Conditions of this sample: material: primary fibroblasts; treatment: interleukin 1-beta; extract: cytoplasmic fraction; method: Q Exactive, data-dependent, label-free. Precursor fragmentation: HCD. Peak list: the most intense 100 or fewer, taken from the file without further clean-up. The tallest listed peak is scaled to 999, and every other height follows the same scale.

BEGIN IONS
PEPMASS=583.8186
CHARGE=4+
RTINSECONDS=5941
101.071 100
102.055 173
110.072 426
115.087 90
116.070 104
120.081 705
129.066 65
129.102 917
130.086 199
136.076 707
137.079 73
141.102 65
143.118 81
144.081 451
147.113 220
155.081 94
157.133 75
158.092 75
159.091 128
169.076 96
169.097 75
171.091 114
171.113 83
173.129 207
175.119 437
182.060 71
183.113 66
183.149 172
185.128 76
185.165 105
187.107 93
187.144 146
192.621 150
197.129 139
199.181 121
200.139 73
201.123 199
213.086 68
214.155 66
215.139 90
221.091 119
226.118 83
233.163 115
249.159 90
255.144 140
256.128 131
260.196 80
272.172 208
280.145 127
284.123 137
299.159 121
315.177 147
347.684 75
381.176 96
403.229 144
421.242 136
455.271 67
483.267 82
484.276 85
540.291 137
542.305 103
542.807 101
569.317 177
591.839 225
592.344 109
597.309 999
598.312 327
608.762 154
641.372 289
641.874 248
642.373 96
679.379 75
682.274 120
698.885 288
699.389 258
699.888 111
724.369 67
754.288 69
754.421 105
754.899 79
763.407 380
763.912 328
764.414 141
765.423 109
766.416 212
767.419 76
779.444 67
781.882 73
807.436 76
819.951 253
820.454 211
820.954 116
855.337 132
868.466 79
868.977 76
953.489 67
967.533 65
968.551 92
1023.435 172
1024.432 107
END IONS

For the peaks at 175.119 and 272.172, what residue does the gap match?
The gap comes to 97.053. The residue that fits is proline (P), residue mass 97.053.

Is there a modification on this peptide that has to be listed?
No, none to report.

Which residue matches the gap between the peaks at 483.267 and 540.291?
A gap of 57.024 fits glycine (G), residue mass 57.021.

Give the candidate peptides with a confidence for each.
RASPAGGPLEDVVIERYHIPR (0.99)

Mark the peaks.
- imm(E), 102.06
- imm(H), 110.07
- imm(Y), 136.08
- imm(Y)+i, 137.08
- b3^2, 158.09
- y1, 175.12
- int PAG, 226.12
- y2-17, 255.14
- int ASP, 256.13
- y2, 272.17
- b7^2, 299.16
- b3, 315.18
- b8^2, 347.68
- y6^2, 421.24
- a5, 455.27
- b5, 483.27
- b6, 540.29
- y8^2, 542.31
- y8^2+i, 542.81
- a7, 569.32
- y9^2, 591.84
- y9^2+i, 592.34
- b7, 597.31
- b7+i, 598.31
- y10^2, 641.37
- y10^2+i, 641.87
- y10^2+2i, 642.37
- y11^2, 698.89
- y11^2+i, 699.39
- y11^2+2i, 699.89
- y12-17^2, 754.90
- y12^2, 763.41
- y12^2+i, 763.91
- y12^2+2i, 764.41
- b9, 807.44
- y13^2, 819.95
- y13^2+i, 820.45
- y13^2+2i, 820.95
- y14^2, 868.47
- y7-17, 953.49

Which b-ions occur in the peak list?
b3, b5, b6, b7, b8 and b9.

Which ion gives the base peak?
That peak, m/z 597.309, is b7: the first 7 residues (RASPAGG), charge 1+.

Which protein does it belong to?
Peptidyl-prolyl cis-trans isomerase FKBP10 (FKBP10, Q96AY3), residues 33 to 53.